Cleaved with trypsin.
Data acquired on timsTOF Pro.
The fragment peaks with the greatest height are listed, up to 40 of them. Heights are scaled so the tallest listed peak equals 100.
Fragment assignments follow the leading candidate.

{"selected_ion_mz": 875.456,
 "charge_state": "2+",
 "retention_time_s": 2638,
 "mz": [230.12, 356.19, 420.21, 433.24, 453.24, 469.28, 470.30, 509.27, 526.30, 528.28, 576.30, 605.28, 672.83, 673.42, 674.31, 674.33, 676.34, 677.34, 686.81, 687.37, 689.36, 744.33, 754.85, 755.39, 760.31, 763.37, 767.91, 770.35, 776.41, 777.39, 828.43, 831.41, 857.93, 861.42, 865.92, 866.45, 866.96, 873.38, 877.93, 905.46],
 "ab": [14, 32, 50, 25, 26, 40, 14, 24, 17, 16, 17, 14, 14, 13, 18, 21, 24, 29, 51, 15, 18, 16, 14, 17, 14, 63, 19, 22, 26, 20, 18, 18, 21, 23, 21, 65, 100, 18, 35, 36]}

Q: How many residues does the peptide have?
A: Residues: 17.

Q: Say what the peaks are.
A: 420.21 y4, 576.30 y6 +GV, 677.34 y7 +T, 776.41 y8 +V, 905.46 y9 +E, 356.19 b3 +QLN, 469.28 b4 +L, 526.30 b5 +G, 689.36 b6 +Y, 509.27 b5-NH3, 828.43 b8-NH3, 866.45 prec-H2O(2+), 866.96 prec-H2O(2+) 13C

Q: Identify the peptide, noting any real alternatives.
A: QLNLGYGVEVTGVTDGK
Assignment confidence: 99%